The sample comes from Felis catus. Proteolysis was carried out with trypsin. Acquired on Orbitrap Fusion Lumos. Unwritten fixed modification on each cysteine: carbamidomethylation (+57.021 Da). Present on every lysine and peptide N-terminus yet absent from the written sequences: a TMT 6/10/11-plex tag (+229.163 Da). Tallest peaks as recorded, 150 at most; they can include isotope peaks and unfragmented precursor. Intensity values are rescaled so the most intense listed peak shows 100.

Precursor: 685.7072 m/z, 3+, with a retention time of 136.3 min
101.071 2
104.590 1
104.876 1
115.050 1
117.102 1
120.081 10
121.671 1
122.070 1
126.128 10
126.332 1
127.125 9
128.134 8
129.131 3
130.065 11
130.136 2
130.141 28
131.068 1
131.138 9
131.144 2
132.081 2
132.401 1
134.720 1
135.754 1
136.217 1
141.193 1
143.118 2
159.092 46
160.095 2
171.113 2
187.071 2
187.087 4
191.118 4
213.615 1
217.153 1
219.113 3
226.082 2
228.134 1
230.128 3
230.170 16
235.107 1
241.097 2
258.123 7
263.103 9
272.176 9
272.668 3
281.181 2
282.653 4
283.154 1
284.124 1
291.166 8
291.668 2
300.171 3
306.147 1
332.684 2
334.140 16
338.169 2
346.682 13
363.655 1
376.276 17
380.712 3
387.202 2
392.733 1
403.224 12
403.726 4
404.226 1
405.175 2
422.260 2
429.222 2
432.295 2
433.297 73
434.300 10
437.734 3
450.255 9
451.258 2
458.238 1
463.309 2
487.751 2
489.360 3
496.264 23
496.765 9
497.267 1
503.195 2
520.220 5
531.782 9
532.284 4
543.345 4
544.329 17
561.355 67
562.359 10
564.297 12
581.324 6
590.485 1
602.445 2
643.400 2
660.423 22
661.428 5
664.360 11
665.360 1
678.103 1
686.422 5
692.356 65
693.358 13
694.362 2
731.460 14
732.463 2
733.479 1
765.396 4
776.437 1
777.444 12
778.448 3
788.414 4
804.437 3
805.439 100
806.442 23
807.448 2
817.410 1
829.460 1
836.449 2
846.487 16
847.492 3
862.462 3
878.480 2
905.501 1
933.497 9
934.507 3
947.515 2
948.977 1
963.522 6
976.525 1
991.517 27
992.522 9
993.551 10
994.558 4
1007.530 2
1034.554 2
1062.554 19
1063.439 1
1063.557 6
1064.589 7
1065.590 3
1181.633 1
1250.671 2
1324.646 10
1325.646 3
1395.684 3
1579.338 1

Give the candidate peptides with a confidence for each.
1) GYNQLWAFDAVQGK - secure

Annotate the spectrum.
376.276: y1, 433.297: y2, 217.153: y2++, 561.355: y3, 281.181: y3++, 660.423: y4, 731.460: y5, 846.487: y6, 993.551: y7, 1064.589: y8, 1250.671: y9, 450.255: b2, 564.297: b3, 692.356: b4, 805.439: b5, 991.517: b6, 1062.554: b7, 1324.646: b9, 1395.684: b10, 543.345: y3-H2O, 544.329: y3-NH3, 272.668: y3-NH3++, 643.400: y4-NH3, 829.460: y6-NH3, 976.525: y7-NH3, 788.414: b5-NH3, 422.260: a2, 664.360: a4, 777.444: a5, 963.522: a6, 1034.554: a7, 143.118: int. AV-CO, 171.113: int. AV, 187.071: int. DA, 191.118: int. AF-CO, 219.113: int. AF, 228.134: int. VQ, 230.128: int. WA-CO, 235.107: int. FD-CO, 258.123: int. WA, 263.103: int. FD, 272.176: int. LW-CO, 300.171: int. LW, 334.140: int. AFD, 405.175: int. AFDA, 520.220: int. WAFD, 101.071: immonium Q, 120.081: immonium F, 159.092: immonium W, 230.170: intact tag, 126.128: reporter, 127.125: reporter, 128.134: reporter, 129.131: reporter, 130.136: reporter, 130.141: reporter, 131.138: reporter, 131.144: reporter, 160.095: immonium W 13C, 434.300: y2 13C, 451.258: b2 13C, 562.359: y3 13C, 661.428: y4 13C, 665.360: a4 13C, 693.358: b4 13C, 732.463: y5 13C, 778.448: a5 13C, 806.442: b5 13C, 807.448: b5 13C2, 847.492: y6 13C, 992.522: b6 13C, 994.558: y7 13C, 1063.557: b7 13C, 1065.590: y8 13C, 1325.646: b9 13C
Likely co-fragmented peptide: TYEAALETIQNMSK, charge 3, m/z 686.37; its peaks: 463.309: y2, 694.362: b4, 765.396: b5, 836.449: y5, 878.480: b6, 1007.530: b7